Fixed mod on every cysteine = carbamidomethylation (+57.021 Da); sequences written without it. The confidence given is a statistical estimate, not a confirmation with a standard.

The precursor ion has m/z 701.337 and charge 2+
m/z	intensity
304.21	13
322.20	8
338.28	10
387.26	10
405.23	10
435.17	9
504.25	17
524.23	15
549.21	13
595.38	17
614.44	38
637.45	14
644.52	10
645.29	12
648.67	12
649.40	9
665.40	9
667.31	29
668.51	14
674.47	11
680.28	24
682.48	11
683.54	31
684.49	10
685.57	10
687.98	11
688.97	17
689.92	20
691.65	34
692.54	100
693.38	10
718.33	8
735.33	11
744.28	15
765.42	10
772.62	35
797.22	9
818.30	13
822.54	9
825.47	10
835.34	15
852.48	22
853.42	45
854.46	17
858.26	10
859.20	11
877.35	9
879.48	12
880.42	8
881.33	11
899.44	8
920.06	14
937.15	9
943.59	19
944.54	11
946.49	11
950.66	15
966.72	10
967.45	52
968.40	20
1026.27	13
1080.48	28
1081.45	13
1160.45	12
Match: SSFINWYVEEK, firm
Modified residues: none; Chemical formula: C66H92N14O20; Theoretical neutral mass: 1400.6612 Da; Cleavages seen: 7 of 10; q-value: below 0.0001; Observed mass: 1400.659 Da
Peak annotations:
405.23 → y3
504.25 → y4
667.31 → y5
853.42 → y6
967.45 → y7
1080.48 → y8
614.44 → y9(2+)
322.20 → b3
435.17 → b4
549.21 → b5
735.33 → b6
835.34 → y6-H2O
304.21 → b3-H2O
718.33 → b6-NH3
881.33 → b7-NH3
692.54 → precursor-H2O(2+)
854.46 → y6 iso1
968.40 → y7 iso1
1081.45 → y8 iso1

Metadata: Material from Magallana gigas was analysed. Sample details: material: gill mitochondria; extract: phosphoprotein-enriched mitochondrial proteins. The digesting enzyme was trypsin. Low-resolution MS/MS; allow 0.5 m/z on fragment masses.